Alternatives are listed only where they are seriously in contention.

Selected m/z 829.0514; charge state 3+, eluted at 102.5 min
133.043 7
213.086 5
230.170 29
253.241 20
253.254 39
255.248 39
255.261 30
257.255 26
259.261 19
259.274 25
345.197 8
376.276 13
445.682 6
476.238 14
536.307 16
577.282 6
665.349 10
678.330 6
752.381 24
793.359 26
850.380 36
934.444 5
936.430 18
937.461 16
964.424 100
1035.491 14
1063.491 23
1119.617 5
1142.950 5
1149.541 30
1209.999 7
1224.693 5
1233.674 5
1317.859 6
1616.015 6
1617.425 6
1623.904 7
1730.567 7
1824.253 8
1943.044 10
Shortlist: {"[TMT6plex]-DMTTDGNVIC[Carbamidomethyl]PDGQSEC[Carbamidomethyl]K[TMT6plex]": 0.99}
Modified residues: a TMT 6/10/11-plex tag on the N-terminus, carbamidomethylation on C10, carbamidomethylation on C17 and a TMT 6/10/11-plex tag on K18 | Elemental formula: C94[13C]8H167N25[15N]2O38S3 | Calculated mass: 2484.1337 Da | Precursor mass error: -0.5 ppm | Neutral mass: 2484.132 Da | Residues whose order the peaks leave open: I9-C10, P11-D12, G13-Q14
Explained peaks: 133.043 immonium C(cam) | 213.086 internal PD | 230.170 intact tag | 345.197 b1 | 376.276 y1 | 476.238 b2 | 536.307 y2 | 577.282 b3 | 665.349 y3 | 678.330 b4 | 752.381 y4 | 793.359 b5 | 850.380 b6 | 936.430 a7 | 937.461 y6 | 964.424 b7 | 1035.491 a8 | 1063.491 b8 | 1149.541 y8

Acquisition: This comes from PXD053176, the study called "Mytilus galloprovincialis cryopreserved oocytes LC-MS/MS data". organism=Mytilus galloprovincialis. Digested with trypsin. The experiment used LTQ Orbitrap Elite as its mass spectrometer.